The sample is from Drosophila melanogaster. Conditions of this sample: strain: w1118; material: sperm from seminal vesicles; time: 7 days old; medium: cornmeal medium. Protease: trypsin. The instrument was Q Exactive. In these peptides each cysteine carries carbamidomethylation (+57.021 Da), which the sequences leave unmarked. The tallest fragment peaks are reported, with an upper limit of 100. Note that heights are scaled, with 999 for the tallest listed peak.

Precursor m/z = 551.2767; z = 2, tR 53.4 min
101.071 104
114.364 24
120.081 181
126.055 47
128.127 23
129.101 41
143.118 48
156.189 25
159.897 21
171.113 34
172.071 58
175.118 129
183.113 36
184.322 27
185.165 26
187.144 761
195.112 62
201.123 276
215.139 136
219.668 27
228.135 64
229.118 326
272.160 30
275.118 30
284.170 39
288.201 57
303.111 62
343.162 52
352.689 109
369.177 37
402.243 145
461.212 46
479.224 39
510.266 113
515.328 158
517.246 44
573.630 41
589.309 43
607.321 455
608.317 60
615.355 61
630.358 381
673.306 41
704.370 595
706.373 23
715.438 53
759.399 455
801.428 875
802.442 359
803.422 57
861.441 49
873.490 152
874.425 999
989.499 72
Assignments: 175.118 -> y1; 228.135 -> b3; 288.201 -> y2; 343.162 -> b4; 402.243 -> y3; 515.328 -> y4; 630.358 -> y5; 759.399 -> y6; 874.425 -> y7
Likeliest peptide: GGLDEDINIR 90%
Mods: none | Formula: C45H76N14O18 | Monoisotopic mass: 1100.5462 Da | Mass error: -6.7 ppm | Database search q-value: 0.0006 | Stretches of unproven order: G1-L3
Likely also present: TIGNMFSTPPPPEHK [z=3] - 215.139 -> b2; 272.160 -> b3; 284.170 -> y2; 510.266 -> y4; 517.246 -> b5; 607.321 -> y5; 704.370 -> y6; 801.428 -> y7; 989.499 -> y9